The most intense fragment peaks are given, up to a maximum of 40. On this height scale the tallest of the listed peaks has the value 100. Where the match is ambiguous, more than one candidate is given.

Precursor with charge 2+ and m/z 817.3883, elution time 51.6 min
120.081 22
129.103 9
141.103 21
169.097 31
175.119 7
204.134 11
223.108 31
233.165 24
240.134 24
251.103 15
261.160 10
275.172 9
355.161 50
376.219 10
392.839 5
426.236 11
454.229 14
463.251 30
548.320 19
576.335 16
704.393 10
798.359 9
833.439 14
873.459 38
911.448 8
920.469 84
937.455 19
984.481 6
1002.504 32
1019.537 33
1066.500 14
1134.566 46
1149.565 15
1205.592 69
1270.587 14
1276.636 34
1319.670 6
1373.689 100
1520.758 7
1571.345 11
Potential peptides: {"SYIGFEGGQM[Oxidation]PLYR": "90%"}
Molecular formula: C74H108N18O22S
Explained intensity: 25%
Protein match: Large ribosomal subunit protein uL15 (rplO, A0A0B7GXM8)
Position in protein: 46-59
Measured neutral mass: 1632.762 Da
Residues the ladder does not order: S1-Y2, G4-F5, G7-M10, P11-Y13
Fragment ions: 175.119: y1 +R; 548.320: y4 +PLY; 937.455: y8; 1066.500: y9 +E; 1270.587: y11 +GF; 251.103: b2 +SY; 873.459: y8-CH4SO; 1002.504: y9-CH4SO; 1149.565: y10-CH4SO; 1319.670: y12-CH4SO; 223.108: a2; 120.081: imm. F
Probably mixed in: IFPAADVSEQISTAGK, charge 2, m/z 817.43; its peaks: 204.134: y2; 261.160: b2; 275.172: y3; 376.219: y4; 463.251: y5; 576.335: y6; 704.393: y7; 833.439: y8; 920.469: y9; 1019.537: y10; 1134.566: y11; 1276.636: y13; 1373.689: y14; 1520.758: y15

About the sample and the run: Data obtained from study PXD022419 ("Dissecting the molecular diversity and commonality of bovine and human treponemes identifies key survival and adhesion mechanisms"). Experimental condition: organism: Treponema phagedenis; material: cell pellet. The peptides result from digestion with trypsin. Measurements were performed with Q Exactive as the instrument.